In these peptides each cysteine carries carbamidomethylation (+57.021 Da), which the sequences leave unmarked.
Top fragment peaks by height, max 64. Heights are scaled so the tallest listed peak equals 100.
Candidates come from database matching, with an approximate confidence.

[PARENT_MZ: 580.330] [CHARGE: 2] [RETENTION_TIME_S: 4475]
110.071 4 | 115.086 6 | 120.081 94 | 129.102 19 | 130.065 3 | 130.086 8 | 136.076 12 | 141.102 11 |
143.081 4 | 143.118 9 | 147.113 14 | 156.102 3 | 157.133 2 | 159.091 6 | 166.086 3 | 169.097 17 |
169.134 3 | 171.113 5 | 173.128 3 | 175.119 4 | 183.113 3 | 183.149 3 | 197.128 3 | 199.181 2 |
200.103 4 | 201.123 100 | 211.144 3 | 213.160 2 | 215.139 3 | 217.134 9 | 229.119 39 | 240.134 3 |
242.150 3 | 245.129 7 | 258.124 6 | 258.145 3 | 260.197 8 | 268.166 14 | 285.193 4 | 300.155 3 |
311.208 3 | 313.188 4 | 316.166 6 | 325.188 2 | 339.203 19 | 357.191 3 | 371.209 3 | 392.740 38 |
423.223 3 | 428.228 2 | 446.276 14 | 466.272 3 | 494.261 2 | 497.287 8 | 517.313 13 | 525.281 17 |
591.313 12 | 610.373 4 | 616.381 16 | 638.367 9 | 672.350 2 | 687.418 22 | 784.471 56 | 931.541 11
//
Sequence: DIFPAVAWLK (prob. 0.99)
Chemical formula: C58H86N12O13 | Theoretical neutral mass: 1158.6437 Da | Explained intensity: 83% | Measured neutral mass: 1158.645 Da | Order taken from the database: D1-I2
Annotated peaks:
ion	m/z
a2	201.123
immonium F	120.081
y7	784.471
b2	229.119
y7++	392.740
y6	687.418
internal PAVA	339.203
y1-H2O	129.102
internal PA	169.097
internal PAVAW	525.281
y5	616.381
internal PAV	268.166
y3	446.276
y1	147.113
y4	517.313
internal PA-CO	141.102
y8	931.541
internal AV-CO	143.118
internal FP-CO	217.134
internal PAVAWL	638.367
y2	260.197
y1-NH3	130.086
internal FP	245.129
internal AW	258.124
internal FPA	316.166
immonium W	159.091
internal AV	171.113
internal AVA	242.150
internal AWL	371.209
y8++	466.272
internal VAW	357.191
internal AVAW	428.228

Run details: For digestion, trypsin was used. Acquisition details: instrument Orbitrap Exploris 480, fragmentation HCD.